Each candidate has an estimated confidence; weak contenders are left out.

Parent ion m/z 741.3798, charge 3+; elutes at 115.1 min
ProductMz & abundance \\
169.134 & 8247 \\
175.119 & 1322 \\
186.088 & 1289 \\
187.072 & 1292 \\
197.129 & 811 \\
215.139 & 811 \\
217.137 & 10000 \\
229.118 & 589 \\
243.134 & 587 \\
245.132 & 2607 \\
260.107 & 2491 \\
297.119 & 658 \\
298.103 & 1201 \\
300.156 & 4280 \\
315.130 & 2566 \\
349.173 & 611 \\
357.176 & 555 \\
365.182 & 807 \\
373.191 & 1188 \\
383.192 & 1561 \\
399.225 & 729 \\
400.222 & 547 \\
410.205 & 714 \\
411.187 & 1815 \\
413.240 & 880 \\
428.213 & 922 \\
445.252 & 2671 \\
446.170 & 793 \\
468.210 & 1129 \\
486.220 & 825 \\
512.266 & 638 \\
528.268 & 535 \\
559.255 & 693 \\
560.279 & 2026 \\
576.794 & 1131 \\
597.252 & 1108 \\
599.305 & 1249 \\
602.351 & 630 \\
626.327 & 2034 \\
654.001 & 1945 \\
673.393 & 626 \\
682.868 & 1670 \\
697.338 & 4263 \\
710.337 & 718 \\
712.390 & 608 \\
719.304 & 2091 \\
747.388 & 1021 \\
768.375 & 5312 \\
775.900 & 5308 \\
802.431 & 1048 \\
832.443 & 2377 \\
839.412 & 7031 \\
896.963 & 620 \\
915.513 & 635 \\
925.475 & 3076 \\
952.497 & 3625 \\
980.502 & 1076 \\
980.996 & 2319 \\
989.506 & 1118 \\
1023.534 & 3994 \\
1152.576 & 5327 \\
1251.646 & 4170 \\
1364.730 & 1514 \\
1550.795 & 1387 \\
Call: IMQGEIGEIVEALAAHDQAAR
Estimated confidence: 0.99
Molecular formula: C94H156N28O32S | Monoisotopic mass: 2221.1161 Da | Precursor mass error: +0.7 ppm | Bond coverage: 17 of 20 | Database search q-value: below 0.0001 | Measured neutral mass: 2221.118 Da | Residues whose order the peaks leave open: I1-M2, Q18-A20
Identified fragments: a2 217.137, y8 839.412, y11 1152.576, y7 768.375, y15^2+ 775.900, int GEI 300.156, y6 697.338, y12 1251.646, y10 1023.534, y9 952.497, y18^2+ 925.475, y4 445.252, b2 245.132, int QGE 315.130, int MQ 260.107, y16^2+ 832.443, y19-17^2+ 980.996, y12^2+ 626.327, y5 560.279, y13^2+ 682.868, y13 1364.730, y15 1550.795, y1 175.119, int GE 187.072, int QG 186.088, b3 373.191, y11^2+ 576.794, y19^2+ 989.506, y19-18^2+ 980.502, y14^2+ 747.388, int QGEI 428.213, int IGEI 413.240, int MQGE 446.170, int GEIV 399.225, b5 559.255, int QGE-18 297.119, y10^2+ 512.266, y17^2+ 896.963, y6^2+ 349.173, int VE 229.118, int EI 243.134, int GEIG 357.176
Looks chimeric with: ITEATIDYLSAQIEAGAEVVK (3+), giving b2 215.139, y6 602.351, y7 673.393, y8 802.431, y9 915.513

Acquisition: The material is from Paracoccus denitrificans PD1222. Conditions of this sample: strain: PD1222; material: cells; time: mid-exponential phase; extract: SDS lysate, tryptic peptides (SP3). Protease used: trypsin. Instrument for these spectra: Q Exactive.